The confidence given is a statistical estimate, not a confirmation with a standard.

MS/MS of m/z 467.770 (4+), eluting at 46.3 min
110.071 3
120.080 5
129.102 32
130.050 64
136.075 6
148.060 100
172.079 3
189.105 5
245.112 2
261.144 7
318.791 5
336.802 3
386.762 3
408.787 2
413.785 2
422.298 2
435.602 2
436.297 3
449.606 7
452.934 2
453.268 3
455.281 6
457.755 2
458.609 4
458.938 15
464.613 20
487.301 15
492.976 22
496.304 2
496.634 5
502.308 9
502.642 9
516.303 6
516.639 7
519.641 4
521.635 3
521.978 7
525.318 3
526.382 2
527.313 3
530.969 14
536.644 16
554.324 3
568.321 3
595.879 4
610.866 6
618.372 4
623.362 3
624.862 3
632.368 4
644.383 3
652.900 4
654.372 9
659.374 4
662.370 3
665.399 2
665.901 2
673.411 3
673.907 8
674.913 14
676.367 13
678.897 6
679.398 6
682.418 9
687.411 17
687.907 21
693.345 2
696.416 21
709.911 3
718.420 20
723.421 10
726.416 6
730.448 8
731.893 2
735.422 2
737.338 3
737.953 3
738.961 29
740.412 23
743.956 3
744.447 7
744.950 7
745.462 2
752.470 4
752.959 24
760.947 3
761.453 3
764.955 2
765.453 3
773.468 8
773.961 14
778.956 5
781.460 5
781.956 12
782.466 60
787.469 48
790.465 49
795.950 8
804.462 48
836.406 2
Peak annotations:
  148.06 y1
  130.05 y1-H2O
  804.46 b13 2+
  129.10 b2 2+
  752.96 b12 2+
  687.91 b11-NH3 2+
  696.42 b11 2+
  464.61 b11 3+
  687.41 b11-H2O 2+
  536.64 b13 3+
  502.64 b12 3+ isotope
  502.31 b12 3+
  795.95 b13-NH3 2+
  261.14 y2
  744.95 b12-NH3 2+ isotope
  744.45 b12-NH3 2+
  136.08 imm Y
  120.08 imm F
  652.90 b10 2+
  595.88 b9 2+
  644.38 b10-NH3 2+
  436.30 b7 2+
  386.76 b6 2+
  743.96 b12-H2O 2+
  526.38 b4
  435.60 b10 3+
Likeliest peptide: KKLRVFVYRNSLCIE - 99%
Molecular formula: C85H142N24O21S; Theoretical neutral mass: 1867.0502 Da; Protein match: Transforming growth factor-beta-induced protein ig-h3 (TGFBI, Q15582); Organism: Homo sapiens; Neutral mass: 1867.051 Da

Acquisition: Source species: Homo sapiens. Was there a digestion step? No, the peptides were measured without protease treatment. Run on LTQ Orbitrap, fragmented with HCD.